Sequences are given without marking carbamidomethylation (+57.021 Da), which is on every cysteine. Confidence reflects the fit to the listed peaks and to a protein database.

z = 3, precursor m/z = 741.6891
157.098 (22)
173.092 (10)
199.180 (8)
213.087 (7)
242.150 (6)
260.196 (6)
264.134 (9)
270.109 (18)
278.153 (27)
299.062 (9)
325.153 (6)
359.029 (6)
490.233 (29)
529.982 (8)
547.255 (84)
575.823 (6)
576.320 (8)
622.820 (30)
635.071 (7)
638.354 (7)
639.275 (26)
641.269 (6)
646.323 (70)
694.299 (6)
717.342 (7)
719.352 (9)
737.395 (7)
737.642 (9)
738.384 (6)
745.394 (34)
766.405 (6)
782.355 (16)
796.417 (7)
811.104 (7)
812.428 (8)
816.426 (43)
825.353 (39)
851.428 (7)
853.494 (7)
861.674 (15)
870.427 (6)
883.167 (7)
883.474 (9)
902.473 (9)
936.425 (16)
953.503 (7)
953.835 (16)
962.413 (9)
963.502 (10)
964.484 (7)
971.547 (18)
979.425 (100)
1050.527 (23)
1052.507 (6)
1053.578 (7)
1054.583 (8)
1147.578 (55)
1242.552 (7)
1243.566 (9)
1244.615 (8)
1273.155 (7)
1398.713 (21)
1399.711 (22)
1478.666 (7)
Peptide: (carb)-IETDHWPGPPSFAVVGPDMK (confidence 99%)
Modified residues: carbamylation on the N-terminus | Bonds covered: 13 of 19
Fragment annotation: b_1 (157.098); int. PD (213.087); int. GPD (270.109); y_2 (278.153); y_4 (490.233); y_5 (547.255); y_12^2+ (622.820); b_5 (639.275); y_6 (646.323); y_7 (745.394); y_8 (816.426); b_6 (825.353); y_9 (963.502); b_8 (979.425); y_10 (1050.527); y_11 (1147.578); b_11-H2O (1242.552); y_14 (1398.713); y_14 isotope (1399.711); b_13 (1478.666)

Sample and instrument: Sample species: Homo sapiens. The proteins underwent trypsin digestion. Ions fragmented via HCD.